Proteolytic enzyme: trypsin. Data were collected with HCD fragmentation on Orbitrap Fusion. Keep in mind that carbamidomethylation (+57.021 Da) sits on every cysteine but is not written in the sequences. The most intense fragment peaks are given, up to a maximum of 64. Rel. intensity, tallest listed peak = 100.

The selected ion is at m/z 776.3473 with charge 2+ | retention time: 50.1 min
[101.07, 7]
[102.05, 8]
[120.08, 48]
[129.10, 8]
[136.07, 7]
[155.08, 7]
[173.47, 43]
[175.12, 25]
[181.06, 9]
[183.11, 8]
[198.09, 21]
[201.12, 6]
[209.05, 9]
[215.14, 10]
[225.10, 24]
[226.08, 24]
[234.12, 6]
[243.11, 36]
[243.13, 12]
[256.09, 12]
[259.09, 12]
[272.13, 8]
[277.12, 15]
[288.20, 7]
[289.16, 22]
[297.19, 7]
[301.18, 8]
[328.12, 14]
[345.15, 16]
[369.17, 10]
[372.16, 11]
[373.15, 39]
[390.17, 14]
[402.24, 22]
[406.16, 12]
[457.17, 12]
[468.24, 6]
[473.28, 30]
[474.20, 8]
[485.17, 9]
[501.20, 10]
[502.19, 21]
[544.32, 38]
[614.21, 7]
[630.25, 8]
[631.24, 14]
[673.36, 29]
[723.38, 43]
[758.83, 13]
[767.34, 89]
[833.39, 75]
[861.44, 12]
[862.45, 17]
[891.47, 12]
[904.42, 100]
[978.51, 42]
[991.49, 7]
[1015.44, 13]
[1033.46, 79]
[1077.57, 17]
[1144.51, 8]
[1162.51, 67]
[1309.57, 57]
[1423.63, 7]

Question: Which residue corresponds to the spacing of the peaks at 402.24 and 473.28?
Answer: Spacing 71.04 -> alanine (A), residue mass 71.04.

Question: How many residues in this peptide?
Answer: Peptide length = 13 residues.

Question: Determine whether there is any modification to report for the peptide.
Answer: None.

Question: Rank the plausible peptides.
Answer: QNFEEACEAAINR
Reliability: 0.99

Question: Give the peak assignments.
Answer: y1 +R = 175.12; y2 +N = 289.16; y3 +I = 402.24; y4 +A = 473.28; y5 +A = 544.32; y6 +E = 673.36; y7 +C = 833.39; y8 +A = 904.42; y9 +E = 1033.46; y10 +E = 1162.51; y11 +F = 1309.57; y12 +N = 1423.63; b2 +QN = 243.11; b3 +F = 390.17; y2-NH3 = 272.13; b2-H2O = 225.10; b2-NH3 = 226.08; b3-H2O = 372.16; b3-NH3 = 373.15; b4-H2O = 501.20; b4-NH3 = 502.19; b5-H2O = 630.25; b5-NH3 = 631.24; a1 = 101.07; p-H2O++ = 767.34; EE internal = 259.09; FE internal = 277.12; FEE internal = 406.16; imm. E = 102.05; imm. F = 120.08

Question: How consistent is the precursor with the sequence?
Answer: m/z (calc) = 776.3465; error = +1.1 ppm.

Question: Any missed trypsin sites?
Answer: No.